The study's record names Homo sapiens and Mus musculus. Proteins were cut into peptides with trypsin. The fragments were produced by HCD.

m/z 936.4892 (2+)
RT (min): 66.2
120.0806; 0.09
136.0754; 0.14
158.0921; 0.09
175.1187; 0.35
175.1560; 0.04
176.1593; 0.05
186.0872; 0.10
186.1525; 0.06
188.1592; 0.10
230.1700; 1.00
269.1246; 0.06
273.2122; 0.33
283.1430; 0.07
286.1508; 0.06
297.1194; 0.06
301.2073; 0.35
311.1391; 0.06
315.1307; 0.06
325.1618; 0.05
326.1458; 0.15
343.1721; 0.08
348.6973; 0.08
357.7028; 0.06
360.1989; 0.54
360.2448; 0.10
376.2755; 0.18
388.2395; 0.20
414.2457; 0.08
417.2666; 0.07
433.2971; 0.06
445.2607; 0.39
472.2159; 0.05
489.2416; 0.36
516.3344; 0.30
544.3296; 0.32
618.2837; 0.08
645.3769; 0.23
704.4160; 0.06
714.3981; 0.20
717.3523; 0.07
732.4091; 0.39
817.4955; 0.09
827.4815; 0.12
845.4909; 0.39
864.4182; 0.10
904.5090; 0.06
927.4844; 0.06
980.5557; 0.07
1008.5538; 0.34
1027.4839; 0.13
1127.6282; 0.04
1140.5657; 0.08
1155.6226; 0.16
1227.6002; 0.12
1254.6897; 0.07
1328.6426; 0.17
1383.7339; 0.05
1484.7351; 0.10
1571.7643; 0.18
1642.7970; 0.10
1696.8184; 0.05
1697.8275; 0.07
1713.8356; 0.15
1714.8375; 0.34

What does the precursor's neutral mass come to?
Neutral mass: 1870.964 Da; formula: (m/z − 1.00728) × 2.

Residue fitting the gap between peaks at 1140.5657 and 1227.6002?
It works out to 87.0345, which fits serine (S) (residue mass 87.0320).

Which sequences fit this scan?
(+229.16)-ASGVTSLYFVEEGQR - high

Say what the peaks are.
230.17 = cleaved tag | 360.20 = y3 | 732.41 = b6 | 845.49 = b7 | 445.26 = b3 | 489.24 = y4 | 301.21 = b1 | 175.12 = y1 | 1008.55 = b8 | 273.21 = a1 | 544.33 = b4 | 516.33 = a4 | 645.38 = b5 | 388.24 = b2 | 714.40 = b6-H2O | 1571.76 = y14 | 1328.64 = y11 | 1155.62 = b9 | 136.08 = imm. Y | 1027.48 = y8 | 827.48 = b7-H2O | 1227.60 = y10 | 864.42 = y7 | 186.09 = internal GQ | 360.24 = a2 | 1484.74 = y13 | 158.09 = y1-NH3 | 817.50 = a7 | 120.08 = imm. F | 1140.57 = y9 | 343.17 = y3-NH3 | 618.28 = y5 | 717.35 = y6 | 417.27 = a3 | 283.14 = internal YF-CO | 1254.69 = b10 | 980.56 = a8 | 297.12 = internal EGQ-H2O | 704.42 = a6 | 311.14 = internal YF | 286.15 = y2-NH3 | 315.13 = internal EGQ | 927.48 = parent-H2O++ | 472.22 = y4-NH3 | 1383.73 = b11 | 1127.63 = a9

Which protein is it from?
tRNA (uracil-5-)-methyltransferase homolog A (Trmt2a, Q8BNV1, Mus musculus), residues 350 to 364.